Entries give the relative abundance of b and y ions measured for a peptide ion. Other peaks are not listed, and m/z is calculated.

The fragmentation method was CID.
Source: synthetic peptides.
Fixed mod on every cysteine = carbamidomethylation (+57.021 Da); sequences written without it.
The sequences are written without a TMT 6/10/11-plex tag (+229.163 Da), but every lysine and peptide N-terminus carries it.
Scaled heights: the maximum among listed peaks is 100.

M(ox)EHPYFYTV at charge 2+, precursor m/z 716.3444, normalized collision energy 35
370.684 2 b4(2+)
382.197 1 y3
452.215 30 b5(2+)
506.248 4 b2
525.749 93 b6(2+)
528.245 2 y8(2+)
529.266 4 y4
607.281 100 b7(2+)
643.307 57 b3
657.805 38 b8(2+)
789.382 27 y6
903.423 22 b5
1050.492 10 b6
1213.555 2 b7

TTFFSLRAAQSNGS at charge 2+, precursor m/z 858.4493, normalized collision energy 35
331.218 10 b1
432.266 9 b2
452.236 1 y9(2+)
492.205 1 y5
541.813 10 b7(2+)
563.242 1 y6
569.286 6 y11(2+)
577.332 6 b8(2+)
579.334 16 b3
612.851 10 b9(2+)
634.279 4 y7
642.820 1 y12(2+)
676.880 34 b10(2+)
693.344 7 y13(2+)
720.396 18 b11(2+)
726.402 21 b4
777.417 100 b12(2+)
790.380 15 y8
805.928 69 b13(2+)
813.434 26 b5
903.464 7 y9
926.518 10 b6
990.496 19 y10
1082.620 6 b7
1137.565 29 y11
1153.657 4 b8
1224.694 9 b9
1284.633 15 y12
1352.752 6 b10
1385.681 24 y13
1439.784 3 b11

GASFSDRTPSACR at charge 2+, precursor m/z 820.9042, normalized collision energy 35
287.192 2 b1
335.150 1 y2
358.229 4 b2
406.187 1 y3
424.214 3 y7(2+)
445.261 4 b3
475.748 2 b7(2+)
574.799 2 b9(2+)
590.271 13 y5
592.329 5 b4
598.777 2 y10(2+)
618.315 1 b10(2+)
642.294 2 y11(2+)
653.833 4 b11(2+)
677.812 3 y12(2+)
679.361 5 b5
691.319 28 y6
733.848 15 b12(2+)
794.388 100 b6
847.420 30 y7
950.489 8 b7
1051.537 4 b8
1306.659 2 b11
1466.690 5 b12

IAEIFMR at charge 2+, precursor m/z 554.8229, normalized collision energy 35
175.119 19 y1
306.159 6 y2
343.254 31 b1
414.291 17 b2
453.228 7 y3
543.334 91 b3
566.312 75 y4
656.418 68 b4
695.354 13 y5
766.392 75 y6
803.486 100 b5
934.527 42 b6

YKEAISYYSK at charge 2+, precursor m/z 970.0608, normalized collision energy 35
376.276 40 y1
393.234 8 b1
463.308 31 y2
532.331 1 b5(2+)
575.847 20 b6(2+)
595.319 1 y8(2+)
626.371 31 y3
657.379 9 b7(2+)
738.911 11 b8(2+)
750.491 28 b2
773.948 36 y9(2+)
782.427 3 b9(2+)
789.434 33 y4
876.466 100 y5
879.534 71 b3
950.571 58 b4
989.551 28 y6
1060.588 79 y7
1063.655 77 b5
1150.687 30 b6
1189.630 36 y8
1313.751 27 b7
1476.814 40 b8
1546.888 24 y9
1563.846 21 b9

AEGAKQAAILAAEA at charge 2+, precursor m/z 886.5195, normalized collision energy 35
301.207 2 b1
430.250 3 b2
557.835 5 b7(2+)
558.308 14 b4
587.340 1 y6
593.353 49 b8(2+)
643.388 3 y11(2+)
649.895 73 b9(2+)
658.377 1 y7
671.898 3 y12(2+)
706.437 82 b10(2+)
729.414 1 y8
741.956 100 b11(2+)
777.474 63 b12(2+)
841.996 4 b13(2+)
857.473 3 y9
915.566 2 b5
1043.625 2 b6
1114.662 2 b7
1185.699 3 b8
1298.783 2 b9
1342.789 1 y12

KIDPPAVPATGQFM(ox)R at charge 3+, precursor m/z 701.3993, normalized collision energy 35
294.218 1 b1(2+)
350.760 1 b2(2+)
408.273 100 b3(2+)
462.224 2 y8(2+)
540.845 3 b6(2+)
587.428 1 b1
590.379 9 b7(2+)
644.329 9 y12(2+)
674.424 2 b9(2+)
815.539 7 b3
923.440 7 y8
1179.750 1 b7
1287.651 23 y12

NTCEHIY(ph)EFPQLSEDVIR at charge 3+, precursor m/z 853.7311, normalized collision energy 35
288.203 2 y2
344.213 3 b1
359.690 3 y6(2+)
387.271 9 y3
416.232 1 y7(2+)
436.200 30 b5(2+)
445.261 2 b2
492.742 14 b6(2+)
502.298 6 y4
528.788 11 y9(2+)
602.322 4 y10(2+)
605.291 15 b3
614.257 46 b7(2+)
631.341 22 y5
666.843 5 y11(2+)
678.778 100 b8(2+)
718.373 27 y6
734.334 18 b4
752.312 71 b9(2+)
788.358 12 y12(2+)
800.839 15 b10(2+)
831.457 40 y7
844.900 19 y13(2+)
864.868 7 b11(2+)
871.393 20 b5
913.430 9 y14(2+)
921.410 5 b12(2+)
959.516 9 y8
964.926 3 b13(2+)
977.951 6 y15(2+)
984.477 9 b6
1029.448 3 b14(2+)
1056.568 90 y9
1057.966 56 y16(2+)
1086.961 10 b15(2+)
1108.490 6 y17(2+)
1136.495 8 b16(2+)
1193.037 6 b17(2+)
1203.637 21 y10
1227.507 1 b7
1332.679 11 y11
1356.549 3 b8
1503.618 8 b9
1575.709 8 y12

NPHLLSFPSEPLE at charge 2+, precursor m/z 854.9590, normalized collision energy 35
261.145 2 y2
344.213 7 b1
358.197 24 y3
441.266 2 b2
446.266 5 b6(2+)
487.240 5 y4
519.800 2 b7(2+)
568.327 10 b8(2+)
574.272 6 y5
578.325 7 b3
611.843 86 b9(2+)
634.830 5 y11(2+)
671.325 60 y6
676.364 50 b10(2+)
683.356 4 y12(2+)
691.409 20 b4
724.890 36 b11(2+)
781.432 100 b12(2+)
804.493 52 b5
818.393 34 y7
891.525 23 b6
905.425 6 y8
1018.509 8 y9
1038.593 61 b7
1131.593 3 y10
1135.646 2 b8
1222.678 5 b9
1351.721 46 b10
1365.705 6 y12

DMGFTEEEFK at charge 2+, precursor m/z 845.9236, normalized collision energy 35
345.197 67 b1
376.276 43 y1
476.238 28 b2
523.344 94 y2
533.259 39 b3
652.387 88 y3
673.829 1 y9(2+)
680.328 59 b4
781.429 88 y4
910.472 100 y5
1011.520 74 y6
1039.460 62 b7
1158.588 24 y7
1168.503 79 b8
1215.609 54 y8
1315.571 30 b9
1346.650 61 y9